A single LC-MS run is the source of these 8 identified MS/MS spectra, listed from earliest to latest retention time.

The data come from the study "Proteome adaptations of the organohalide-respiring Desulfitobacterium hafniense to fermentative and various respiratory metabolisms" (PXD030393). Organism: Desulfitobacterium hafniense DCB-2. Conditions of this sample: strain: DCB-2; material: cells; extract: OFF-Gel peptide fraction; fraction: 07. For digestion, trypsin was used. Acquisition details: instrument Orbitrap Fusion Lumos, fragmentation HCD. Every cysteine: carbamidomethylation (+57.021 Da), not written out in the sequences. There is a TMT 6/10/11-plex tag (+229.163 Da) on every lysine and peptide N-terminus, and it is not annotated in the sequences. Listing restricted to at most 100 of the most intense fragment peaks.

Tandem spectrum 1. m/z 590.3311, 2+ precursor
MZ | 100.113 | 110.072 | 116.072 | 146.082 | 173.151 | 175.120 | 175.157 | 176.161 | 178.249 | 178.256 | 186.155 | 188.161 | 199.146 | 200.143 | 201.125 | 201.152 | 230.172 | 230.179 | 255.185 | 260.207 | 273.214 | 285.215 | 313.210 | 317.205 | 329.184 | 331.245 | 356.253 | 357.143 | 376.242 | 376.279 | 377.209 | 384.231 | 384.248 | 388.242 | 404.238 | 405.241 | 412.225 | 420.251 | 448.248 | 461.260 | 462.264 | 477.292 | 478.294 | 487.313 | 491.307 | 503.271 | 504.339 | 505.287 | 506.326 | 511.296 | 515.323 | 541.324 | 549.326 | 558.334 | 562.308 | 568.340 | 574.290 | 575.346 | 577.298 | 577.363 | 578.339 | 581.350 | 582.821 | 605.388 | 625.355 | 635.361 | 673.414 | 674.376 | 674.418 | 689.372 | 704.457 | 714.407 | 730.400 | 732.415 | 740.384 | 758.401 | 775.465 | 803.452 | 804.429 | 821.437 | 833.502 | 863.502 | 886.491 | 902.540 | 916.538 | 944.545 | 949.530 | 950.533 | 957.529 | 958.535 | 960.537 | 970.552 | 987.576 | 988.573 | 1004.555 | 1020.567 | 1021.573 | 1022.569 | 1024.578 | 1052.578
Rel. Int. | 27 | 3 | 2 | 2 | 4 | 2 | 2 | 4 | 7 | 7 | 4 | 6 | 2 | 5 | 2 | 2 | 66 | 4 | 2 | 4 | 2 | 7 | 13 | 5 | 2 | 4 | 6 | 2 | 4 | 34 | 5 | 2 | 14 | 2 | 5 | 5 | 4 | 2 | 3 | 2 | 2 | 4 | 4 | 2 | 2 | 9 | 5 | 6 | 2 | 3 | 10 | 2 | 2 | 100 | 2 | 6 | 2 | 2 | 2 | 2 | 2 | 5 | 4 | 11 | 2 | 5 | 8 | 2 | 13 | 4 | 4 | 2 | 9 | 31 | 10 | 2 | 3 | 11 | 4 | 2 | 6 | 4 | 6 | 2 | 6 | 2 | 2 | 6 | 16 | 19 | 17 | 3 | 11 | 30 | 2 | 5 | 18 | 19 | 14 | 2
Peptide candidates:
* M(+15.99)APGSDK, fairly confident, 90%
Calculated monoisotopic mass: 1178.6371 Da
Matched intensity: 38%
Order taken from the database: none
Marked peaks: 230.172: tag ion, 376.279: y1, 377.209: b1, 384.248: b2-CH4SO, 420.251: a2, 448.248: b2, 491.307: y2, 558.334: prec-CH4SO++, 578.339: y3, 625.355: b5-CH4SO, 635.361: y4, 714.407: y5-H2O, 732.415: y5, 740.384: b6-CH4SO, 803.452: y6

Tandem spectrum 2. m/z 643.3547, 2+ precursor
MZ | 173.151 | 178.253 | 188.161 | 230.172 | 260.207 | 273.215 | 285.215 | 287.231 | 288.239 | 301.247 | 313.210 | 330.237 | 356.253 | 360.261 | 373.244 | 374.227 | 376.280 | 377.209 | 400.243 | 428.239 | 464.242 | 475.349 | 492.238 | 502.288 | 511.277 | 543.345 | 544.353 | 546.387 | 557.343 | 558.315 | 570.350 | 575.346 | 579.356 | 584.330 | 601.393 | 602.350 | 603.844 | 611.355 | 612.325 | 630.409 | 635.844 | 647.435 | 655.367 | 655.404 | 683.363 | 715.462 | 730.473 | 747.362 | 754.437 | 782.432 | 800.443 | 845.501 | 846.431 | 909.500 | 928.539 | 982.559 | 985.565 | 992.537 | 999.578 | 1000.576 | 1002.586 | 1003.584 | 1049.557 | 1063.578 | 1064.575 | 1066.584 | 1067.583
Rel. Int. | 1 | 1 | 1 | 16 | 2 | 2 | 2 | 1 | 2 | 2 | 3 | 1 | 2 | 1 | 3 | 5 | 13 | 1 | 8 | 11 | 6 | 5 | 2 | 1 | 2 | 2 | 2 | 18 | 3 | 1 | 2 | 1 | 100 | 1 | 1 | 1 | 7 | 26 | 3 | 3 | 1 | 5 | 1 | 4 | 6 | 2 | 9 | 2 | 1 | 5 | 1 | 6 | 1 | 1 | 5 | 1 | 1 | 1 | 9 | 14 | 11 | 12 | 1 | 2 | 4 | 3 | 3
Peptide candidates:
* M(+15.99)DM(+15.99)TAVK, fairly confident, 90%
Calculated monoisotopic mass: 1284.6823 Da
Matched intensity: 32%
Order taken from the database: none
Marked peaks: 230.172: tag ion, 376.280: y1, 377.209: b1, 428.239: b2-CH4SO, 464.242: a2, 475.349: y2, 492.238: b2, 546.387: y3, 611.355: prec-CH4SO++, 630.409: y4-NH3, 647.435: y4, 730.473: y5-CH4SO, 747.362: b5-CH4SO, 845.501: y6-CH4SO, 846.431: b6-CH4SO, 909.500: y6

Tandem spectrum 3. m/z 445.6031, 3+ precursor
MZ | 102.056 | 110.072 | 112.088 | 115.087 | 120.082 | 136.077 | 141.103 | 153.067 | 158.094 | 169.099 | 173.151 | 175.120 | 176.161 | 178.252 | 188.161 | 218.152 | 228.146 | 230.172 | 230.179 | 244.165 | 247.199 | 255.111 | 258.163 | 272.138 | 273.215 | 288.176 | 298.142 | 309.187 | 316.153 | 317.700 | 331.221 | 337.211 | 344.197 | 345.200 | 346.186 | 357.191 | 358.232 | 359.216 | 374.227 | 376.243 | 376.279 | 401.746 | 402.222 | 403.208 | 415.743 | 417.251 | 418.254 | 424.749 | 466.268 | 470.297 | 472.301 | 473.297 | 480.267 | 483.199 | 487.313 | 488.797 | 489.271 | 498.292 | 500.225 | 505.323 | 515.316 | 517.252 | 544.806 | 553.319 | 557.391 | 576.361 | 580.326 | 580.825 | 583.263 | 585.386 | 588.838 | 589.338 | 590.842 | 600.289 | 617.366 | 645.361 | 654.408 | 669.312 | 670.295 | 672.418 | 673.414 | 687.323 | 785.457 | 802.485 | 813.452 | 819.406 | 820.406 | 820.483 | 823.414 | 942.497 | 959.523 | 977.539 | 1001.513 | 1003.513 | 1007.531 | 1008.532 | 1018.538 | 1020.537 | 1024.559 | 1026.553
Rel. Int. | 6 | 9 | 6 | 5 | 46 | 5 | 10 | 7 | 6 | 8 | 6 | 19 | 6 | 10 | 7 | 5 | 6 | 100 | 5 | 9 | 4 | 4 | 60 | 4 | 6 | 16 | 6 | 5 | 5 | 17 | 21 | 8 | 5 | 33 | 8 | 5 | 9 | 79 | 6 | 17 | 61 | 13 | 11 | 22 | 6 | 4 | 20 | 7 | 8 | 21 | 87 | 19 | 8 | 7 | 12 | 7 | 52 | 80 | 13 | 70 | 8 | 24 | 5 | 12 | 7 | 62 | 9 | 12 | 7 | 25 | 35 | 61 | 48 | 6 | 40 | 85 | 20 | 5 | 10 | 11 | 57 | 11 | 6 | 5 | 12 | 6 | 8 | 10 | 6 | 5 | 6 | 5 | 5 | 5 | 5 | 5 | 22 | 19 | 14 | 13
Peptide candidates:
* ERFPAEK, confident, 99%
Calculated monoisotopic mass: 1333.7760 Da
Matched intensity: 45%
Order taken from the database: none
Marked peaks: 102.056: Imm-E, 112.088: Imm-R-NH3, 120.082: Imm-F, 230.172: tag ion, 258.163: b2++, 298.142: internal-PAE, 331.221: a1, 337.211: y4++, 359.216: b1, 376.279: y1, 415.743: b5++, 480.267: b6++, 487.313: y2-H2O, 488.797: y6++, 498.292: b2-NH3, 505.323: y2, 515.316: b2, 576.361: y3, 645.361: b3-NH3, 673.414: y4, 813.452: b5-NH3, 820.483: y5, 942.497: b6-NH3, 959.523: b6

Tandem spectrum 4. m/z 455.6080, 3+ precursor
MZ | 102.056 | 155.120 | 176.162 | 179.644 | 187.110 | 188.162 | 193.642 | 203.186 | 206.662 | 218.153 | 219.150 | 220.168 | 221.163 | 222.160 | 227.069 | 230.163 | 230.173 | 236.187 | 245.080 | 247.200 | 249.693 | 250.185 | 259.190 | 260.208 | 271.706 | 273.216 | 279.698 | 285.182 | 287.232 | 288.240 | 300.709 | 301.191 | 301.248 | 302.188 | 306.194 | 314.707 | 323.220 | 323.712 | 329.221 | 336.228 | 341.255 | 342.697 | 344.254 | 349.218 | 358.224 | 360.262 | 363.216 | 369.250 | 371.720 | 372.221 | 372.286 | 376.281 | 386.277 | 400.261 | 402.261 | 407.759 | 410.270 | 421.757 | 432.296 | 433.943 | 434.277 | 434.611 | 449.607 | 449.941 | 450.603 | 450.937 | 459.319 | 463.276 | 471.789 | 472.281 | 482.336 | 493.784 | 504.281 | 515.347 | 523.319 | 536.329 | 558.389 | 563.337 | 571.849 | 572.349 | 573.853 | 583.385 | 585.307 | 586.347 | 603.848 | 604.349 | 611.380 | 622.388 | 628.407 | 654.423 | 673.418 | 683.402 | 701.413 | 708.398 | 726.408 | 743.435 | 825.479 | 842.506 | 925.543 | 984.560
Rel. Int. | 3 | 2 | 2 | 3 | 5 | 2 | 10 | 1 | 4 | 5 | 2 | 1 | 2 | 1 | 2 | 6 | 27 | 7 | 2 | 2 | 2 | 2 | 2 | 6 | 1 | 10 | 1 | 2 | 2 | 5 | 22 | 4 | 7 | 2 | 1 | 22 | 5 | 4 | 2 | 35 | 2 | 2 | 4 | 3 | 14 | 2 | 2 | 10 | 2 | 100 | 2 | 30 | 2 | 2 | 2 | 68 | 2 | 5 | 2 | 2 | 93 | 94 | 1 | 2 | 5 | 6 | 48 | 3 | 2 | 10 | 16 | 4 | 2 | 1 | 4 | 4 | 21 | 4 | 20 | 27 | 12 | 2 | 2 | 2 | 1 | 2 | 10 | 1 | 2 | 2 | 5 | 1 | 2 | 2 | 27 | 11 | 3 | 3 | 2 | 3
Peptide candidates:
* RLEDVM(+15.99)K, confident, 99%
Calculated monoisotopic mass: 1363.7899 Da
Matched intensity: 58%
Order taken from the database: none
Marked peaks: 102.056: Imm-E, 193.642: b1++, 230.173: tag ion, 250.185: b2++, 306.194: b3-NH3++, 314.707: b3++, 363.216: b4-H2O++, 372.221: b4++, 376.281: y1, 386.277: b1, 421.757: b5++, 434.277: prec-CH4SO+++, 434.611: prec-CH4SO+++ isotope, 449.607: prec-H2O+++, 449.941: prec-H2O+++ isotope, 459.319: y2-CH4SO, 482.336: b2-NH3, 523.319: y2, 558.389: y3-CH4SO, 611.380: b3-NH3, 622.388: y3, 628.407: b3, 673.418: y4-CH4SO, 726.408: b4-NH3, 743.435: b4, 825.479: b5-NH3, 842.506: b5, 925.543: b6-CH4SO

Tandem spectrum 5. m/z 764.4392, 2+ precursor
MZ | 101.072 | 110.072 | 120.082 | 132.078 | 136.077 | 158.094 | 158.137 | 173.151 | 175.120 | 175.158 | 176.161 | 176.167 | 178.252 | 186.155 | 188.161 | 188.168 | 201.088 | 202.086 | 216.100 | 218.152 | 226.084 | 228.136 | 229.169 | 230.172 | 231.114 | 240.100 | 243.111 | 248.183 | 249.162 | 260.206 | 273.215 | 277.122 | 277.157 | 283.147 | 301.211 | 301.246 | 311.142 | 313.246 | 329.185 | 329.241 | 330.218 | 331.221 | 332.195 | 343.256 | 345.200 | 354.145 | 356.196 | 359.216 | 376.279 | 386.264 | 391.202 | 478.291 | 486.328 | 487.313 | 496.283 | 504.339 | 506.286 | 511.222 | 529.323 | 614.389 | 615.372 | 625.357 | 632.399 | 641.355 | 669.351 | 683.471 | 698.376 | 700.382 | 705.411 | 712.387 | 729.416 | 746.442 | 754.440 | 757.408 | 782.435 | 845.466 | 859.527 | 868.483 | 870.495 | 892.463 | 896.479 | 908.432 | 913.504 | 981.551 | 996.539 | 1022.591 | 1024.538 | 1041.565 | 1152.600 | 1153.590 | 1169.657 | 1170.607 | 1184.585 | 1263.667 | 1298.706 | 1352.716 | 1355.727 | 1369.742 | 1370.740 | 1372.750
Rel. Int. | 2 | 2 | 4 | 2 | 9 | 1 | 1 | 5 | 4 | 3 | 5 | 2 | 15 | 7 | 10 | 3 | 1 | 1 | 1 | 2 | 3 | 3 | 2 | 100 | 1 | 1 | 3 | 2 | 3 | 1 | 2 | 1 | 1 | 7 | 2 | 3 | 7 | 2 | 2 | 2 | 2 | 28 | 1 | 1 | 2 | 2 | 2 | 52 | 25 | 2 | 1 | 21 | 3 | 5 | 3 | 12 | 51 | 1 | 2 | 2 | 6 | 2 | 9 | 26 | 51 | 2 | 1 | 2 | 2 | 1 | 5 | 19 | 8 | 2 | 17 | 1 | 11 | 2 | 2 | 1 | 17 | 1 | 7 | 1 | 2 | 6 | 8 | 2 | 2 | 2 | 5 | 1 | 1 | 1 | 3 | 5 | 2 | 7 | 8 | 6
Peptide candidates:
* EFYINQQK, confident, 99%
Calculated monoisotopic mass: 1526.8499 Da
Matched intensity: 76%
Order taken from the database: none
Marked peaks: 101.072: Imm-Q, 120.082: Imm-F, 136.077: Imm-Y, 228.136: internal-IN, 230.172: tag ion, 243.111: internal-NQ, 249.162: internal-YI-CO, 277.157: internal-YI, 283.147: internal-FY-CO, 311.142: internal-FY, 331.221: a1, 356.196: internal-INQ, 359.216: b1, 376.279: y1, 391.202: internal-YIN, 478.291: a2, 486.328: y2-H2O, 487.313: y2-NH3, 504.339: y2, 506.286: b2, 614.389: y3-H2O, 615.372: y3-NH3, 632.399: y3, 641.355: a3, 669.351: b3, 729.416: y4-NH3, 746.442: y4, 754.440: a4, 782.435: b4, 859.527: y5, 868.483: a5, 896.479: b5, 996.539: a6, 1022.591: y6, 1024.538: b6, 1152.600: b7, 1169.657: y7

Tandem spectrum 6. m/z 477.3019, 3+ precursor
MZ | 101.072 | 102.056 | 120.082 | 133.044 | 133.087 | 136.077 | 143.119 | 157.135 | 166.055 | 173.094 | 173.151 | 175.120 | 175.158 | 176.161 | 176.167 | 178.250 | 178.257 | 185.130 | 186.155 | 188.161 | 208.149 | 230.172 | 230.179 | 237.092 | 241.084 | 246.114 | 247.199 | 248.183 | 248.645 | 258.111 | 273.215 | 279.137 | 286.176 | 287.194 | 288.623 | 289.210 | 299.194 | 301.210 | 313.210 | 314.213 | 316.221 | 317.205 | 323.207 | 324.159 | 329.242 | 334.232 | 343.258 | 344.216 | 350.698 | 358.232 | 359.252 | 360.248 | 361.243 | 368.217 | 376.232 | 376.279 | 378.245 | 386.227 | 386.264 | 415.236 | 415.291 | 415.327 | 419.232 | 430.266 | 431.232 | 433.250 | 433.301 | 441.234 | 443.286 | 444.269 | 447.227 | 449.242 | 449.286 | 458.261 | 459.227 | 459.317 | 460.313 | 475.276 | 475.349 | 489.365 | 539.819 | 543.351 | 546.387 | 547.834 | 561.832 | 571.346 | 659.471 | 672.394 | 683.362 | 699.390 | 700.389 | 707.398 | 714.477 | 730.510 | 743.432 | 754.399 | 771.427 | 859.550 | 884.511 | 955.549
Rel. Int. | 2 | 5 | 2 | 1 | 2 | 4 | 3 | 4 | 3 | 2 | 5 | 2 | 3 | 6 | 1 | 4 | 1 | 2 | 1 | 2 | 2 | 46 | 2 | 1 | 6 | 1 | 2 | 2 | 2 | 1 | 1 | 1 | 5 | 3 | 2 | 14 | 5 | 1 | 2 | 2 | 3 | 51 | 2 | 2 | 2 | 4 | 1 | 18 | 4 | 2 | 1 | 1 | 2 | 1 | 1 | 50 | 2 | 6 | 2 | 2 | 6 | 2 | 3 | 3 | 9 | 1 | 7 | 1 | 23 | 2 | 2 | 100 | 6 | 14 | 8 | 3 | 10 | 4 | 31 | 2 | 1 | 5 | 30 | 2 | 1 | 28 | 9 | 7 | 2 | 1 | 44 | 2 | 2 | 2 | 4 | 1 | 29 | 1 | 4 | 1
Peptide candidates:
* NVQEALAVK, confident, 99%
Calculated monoisotopic mass: 1428.8706 Da
Matched intensity: 48%
Order taken from the database: none
Marked peaks: 101.072: Imm-Q, 102.056: Imm-E, 230.172: tag ion, 316.221: a1, 344.216: b1, 359.252: y1-NH3, 376.279: y1, 415.291: a2, 443.286: b2, 475.349: y2, 543.351: a3, 546.387: y3, 571.346: b3, 659.471: y4, 672.394: a4, 683.362: b4-NH3, 700.389: b4, 730.510: y5, 743.432: a5, 754.399: b5-NH3, 771.427: b5, 859.550: y6, 884.511: b6, 955.549: b7

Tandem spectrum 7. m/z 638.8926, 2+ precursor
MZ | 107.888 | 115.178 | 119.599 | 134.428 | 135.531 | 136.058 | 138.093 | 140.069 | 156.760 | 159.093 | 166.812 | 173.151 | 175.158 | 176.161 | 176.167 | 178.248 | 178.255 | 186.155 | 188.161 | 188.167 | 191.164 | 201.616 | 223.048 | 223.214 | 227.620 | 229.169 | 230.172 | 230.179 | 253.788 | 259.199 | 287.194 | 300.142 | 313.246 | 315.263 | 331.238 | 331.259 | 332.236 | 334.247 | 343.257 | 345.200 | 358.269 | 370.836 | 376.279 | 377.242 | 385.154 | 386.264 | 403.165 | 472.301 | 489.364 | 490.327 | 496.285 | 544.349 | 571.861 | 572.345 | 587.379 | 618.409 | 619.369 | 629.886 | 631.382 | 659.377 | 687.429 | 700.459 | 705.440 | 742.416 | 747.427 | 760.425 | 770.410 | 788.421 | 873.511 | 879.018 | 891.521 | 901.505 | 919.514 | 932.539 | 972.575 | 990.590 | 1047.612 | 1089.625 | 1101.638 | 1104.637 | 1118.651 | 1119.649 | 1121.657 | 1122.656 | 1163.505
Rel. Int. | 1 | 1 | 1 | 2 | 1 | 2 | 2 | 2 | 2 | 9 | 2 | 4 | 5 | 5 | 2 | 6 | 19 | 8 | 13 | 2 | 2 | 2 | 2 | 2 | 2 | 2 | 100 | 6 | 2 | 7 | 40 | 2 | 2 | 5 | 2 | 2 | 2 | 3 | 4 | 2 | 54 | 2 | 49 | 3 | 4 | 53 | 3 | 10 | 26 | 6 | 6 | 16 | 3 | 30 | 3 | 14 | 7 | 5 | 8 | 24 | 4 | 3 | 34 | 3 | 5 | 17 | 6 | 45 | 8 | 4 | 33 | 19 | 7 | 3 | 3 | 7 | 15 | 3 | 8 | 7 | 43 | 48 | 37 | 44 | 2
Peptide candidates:
* GVWSELK, confident, 99%
Calculated monoisotopic mass: 1275.7593 Da
Matched intensity: 61%
Order taken from the database: none
Marked peaks: 159.093: Imm-W, 230.172: tag ion, 259.199: a1, 287.194: b1, 358.269: a2, 376.279: y1, 385.154: internal-WSE-H2O, 386.264: b2, 403.165: internal-WSE, 489.364: y2, 544.349: a3, 572.345: b3, 618.409: y3, 629.886: prec-H2O++, 631.382: a4, 659.377: b4, 687.429: y4-H2O, 705.440: y4, 760.425: a5, 770.410: b5-H2O, 788.421: b5, 873.511: y5-H2O, 891.521: y5, 901.505: b6, 972.575: y6-H2O, 990.590: y6

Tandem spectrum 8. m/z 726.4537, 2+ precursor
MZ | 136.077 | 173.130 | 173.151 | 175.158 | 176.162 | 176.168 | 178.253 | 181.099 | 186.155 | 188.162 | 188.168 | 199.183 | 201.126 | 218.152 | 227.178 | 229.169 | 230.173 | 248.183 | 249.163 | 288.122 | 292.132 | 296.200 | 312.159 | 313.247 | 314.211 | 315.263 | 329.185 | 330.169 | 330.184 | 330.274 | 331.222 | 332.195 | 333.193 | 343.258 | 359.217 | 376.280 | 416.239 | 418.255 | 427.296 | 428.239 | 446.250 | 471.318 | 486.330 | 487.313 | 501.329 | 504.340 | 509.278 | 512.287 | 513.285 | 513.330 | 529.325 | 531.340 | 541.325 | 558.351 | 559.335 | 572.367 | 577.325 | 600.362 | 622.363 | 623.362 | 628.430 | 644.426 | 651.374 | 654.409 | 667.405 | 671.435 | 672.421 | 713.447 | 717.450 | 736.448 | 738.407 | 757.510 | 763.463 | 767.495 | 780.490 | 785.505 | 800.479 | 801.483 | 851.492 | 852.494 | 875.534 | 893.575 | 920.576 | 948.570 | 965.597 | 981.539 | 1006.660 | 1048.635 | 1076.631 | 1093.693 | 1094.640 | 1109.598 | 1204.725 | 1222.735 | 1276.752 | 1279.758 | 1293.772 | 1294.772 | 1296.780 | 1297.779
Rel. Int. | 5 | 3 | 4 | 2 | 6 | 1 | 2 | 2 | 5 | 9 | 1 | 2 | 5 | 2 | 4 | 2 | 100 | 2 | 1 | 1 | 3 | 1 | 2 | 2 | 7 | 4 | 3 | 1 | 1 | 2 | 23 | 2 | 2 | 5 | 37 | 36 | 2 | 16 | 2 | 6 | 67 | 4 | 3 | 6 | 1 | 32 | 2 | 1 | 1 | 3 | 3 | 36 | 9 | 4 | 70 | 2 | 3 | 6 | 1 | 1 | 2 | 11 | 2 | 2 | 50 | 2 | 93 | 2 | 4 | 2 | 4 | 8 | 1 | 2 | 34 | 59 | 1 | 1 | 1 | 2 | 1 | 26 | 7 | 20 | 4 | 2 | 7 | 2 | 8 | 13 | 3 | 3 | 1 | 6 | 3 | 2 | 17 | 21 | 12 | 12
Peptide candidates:
* ESILLYQK, confident, 99%
Calculated monoisotopic mass: 1450.8801 Da
Matched intensity: 80%
Order taken from the database: none
Marked peaks: 136.077: Imm-Y, 173.130: internal-SI-CO, 199.183: internal-IL-CO, 201.126: internal-SI, 227.178: internal-IL, 230.173: tag ion, 292.132: internal-YQ, 296.200: internal-SIL-H2O, 314.211: internal-SIL, 331.222: a1, 359.217: b1, 376.280: y1, 418.255: a2, 427.296: internal-SILL, 428.239: b2-H2O, 446.250: b2, 486.330: y2-H2O, 487.313: y2-NH3, 504.340: y2, 531.340: a3, 541.325: b3-H2O, 559.335: b3, 644.426: a4, 654.409: b4-H2O, 667.405: y3, 672.421: b4, 717.450: prec-H2O++, 757.510: a5, 763.463: y4-NH3, 767.495: b5-H2O, 780.490: y4, 785.505: b5, 893.575: y5, 920.576: a6, 948.570: b6, 1006.660: y6, 1048.635: a7, 1076.631: b7, 1093.693: y7